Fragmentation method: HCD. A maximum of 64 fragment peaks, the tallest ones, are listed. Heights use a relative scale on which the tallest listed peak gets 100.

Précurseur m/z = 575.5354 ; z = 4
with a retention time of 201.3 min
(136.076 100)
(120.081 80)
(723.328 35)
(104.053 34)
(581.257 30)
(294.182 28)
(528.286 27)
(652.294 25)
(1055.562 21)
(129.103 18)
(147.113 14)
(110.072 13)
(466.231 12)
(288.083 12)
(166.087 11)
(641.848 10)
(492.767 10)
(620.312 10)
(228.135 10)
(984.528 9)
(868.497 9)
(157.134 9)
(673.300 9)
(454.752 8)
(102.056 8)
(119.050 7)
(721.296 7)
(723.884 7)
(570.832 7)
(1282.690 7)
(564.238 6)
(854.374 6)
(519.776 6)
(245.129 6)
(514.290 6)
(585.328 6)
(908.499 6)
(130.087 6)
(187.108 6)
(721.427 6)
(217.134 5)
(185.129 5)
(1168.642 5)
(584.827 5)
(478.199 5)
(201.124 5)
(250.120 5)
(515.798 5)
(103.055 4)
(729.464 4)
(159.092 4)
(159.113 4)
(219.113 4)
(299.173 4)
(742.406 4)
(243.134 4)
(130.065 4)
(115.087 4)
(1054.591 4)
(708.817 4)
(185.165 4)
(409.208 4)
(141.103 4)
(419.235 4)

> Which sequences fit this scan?
FPNRLNLEAINYMAADGDFK [0.99]

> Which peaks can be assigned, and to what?
102.056 immonium E, 104.053 immonium M, 120.081 immonium F, 129.103 y1-H2O, 130.087 y1-NH3, 136.076 immonium Y, 147.113 y1, 157.134 int AI-CO, 185.129 int AI, 217.134 a2, 228.135 int LN, 243.134 int LE, 245.129 b2, 288.083 int DGD, 294.182 y2, 299.173 int AIN, 409.208 y3, 466.231 y4, 492.767 b8^2, 519.776 b9-NH3^2, 528.286 b9^2, 581.257 y5, 584.827 b10^2, 585.328 b10^2 isotope, 641.848 b11^2, 652.294 y6, 723.328 y7, 742.406 b6, 854.374 y8, 984.528 b8, 1055.562 b9, 1168.642 b10, 1282.690 b11

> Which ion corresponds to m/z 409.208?
m/z 409.208 is due to y3, that is, the last 3 residues (DFK), charge 1+.